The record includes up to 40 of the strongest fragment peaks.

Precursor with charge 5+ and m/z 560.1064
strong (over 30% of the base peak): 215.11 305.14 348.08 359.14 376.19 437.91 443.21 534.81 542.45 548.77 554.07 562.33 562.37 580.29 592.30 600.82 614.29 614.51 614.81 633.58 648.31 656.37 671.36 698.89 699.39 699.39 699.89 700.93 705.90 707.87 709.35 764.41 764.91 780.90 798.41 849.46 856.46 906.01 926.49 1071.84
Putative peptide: VKEVKNGRLAMLGMLGLFMQGFATGK
Probability correct: 0.90
Calculated mass: 2795.5013 Da
Intensity explained: 22%
Bonds covered: 7 of 25
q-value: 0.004
Protein match: Chloroplast light-harvesting complex II protein Lhcbm3 (A4QPH9)
Residues: 34-59
Precursor neutral mass: 2795.496 Da
Order taken from the database: V1-G13, L15-G16, F18-Q20, G21-F22, T24-K26
Ions assigned: 305.14: y3; 376.19: y4; 580.29: y6; 698.89: b13^2+; 764.91: b14^2+; 849.46: b16^2+; 906.01: b17^2+

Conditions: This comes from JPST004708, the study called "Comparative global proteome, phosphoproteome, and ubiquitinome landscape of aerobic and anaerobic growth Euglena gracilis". Sample from Euglena gracilis. Sample details: strain: NIES-48; material: cells; treatment: aerobic; medium: nitrogen-free modified Cramer-Myers medium pH 3.5; extract: K-epsilon-GG ubiquitin remnant peptide enrichment; method: timsTOF HT, 60 min gradient, DDA. The digest was prepared with trypsin. Fragment m/z values are accurate only to about 0.5.